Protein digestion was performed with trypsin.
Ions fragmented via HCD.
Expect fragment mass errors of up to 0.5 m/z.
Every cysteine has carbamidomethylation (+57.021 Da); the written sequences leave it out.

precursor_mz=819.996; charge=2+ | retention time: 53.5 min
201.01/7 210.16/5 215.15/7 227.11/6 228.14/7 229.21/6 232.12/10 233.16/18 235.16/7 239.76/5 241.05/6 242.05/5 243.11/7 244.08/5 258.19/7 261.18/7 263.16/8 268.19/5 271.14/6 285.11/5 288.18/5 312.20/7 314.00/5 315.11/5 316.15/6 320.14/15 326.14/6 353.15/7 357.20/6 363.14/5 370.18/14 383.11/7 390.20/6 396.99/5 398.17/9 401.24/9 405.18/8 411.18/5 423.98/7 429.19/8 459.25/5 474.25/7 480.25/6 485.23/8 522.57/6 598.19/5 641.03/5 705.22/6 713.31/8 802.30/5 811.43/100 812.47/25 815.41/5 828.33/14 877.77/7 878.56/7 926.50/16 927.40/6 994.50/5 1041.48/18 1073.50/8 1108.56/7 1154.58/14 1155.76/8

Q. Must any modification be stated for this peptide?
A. No modification to report.

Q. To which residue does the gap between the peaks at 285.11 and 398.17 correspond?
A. It works out to 113.06, which fits leucine or isoleucine (L/I) (residue mass 113.08).

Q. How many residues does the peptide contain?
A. 15 residues in total.

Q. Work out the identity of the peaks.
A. {"210.16": "b2-H2O", "228.14": "b2", "268.19": "b3-NH3", "271.14": "y2-NH3", "285.11": "b3", "288.18": "y2", "370.18": "a4", "383.11": "y3-H2O", "398.17": "b4", "401.24": "y3", "485.23": "b5", "713.31": "b7", "811.43": "y7", "812.47": "y7 M+1", "828.33": "b8", "926.50": "y8", "927.40": "y8 M+1", "994.50": "b10-H2O", "1041.48": "y9", "1108.56": "b11-NH3", "1154.58": "y10", "1155.76": "y10 M+1"}

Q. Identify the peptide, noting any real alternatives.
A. KVGLSIDDPSLLLLR
Confidence: 0.99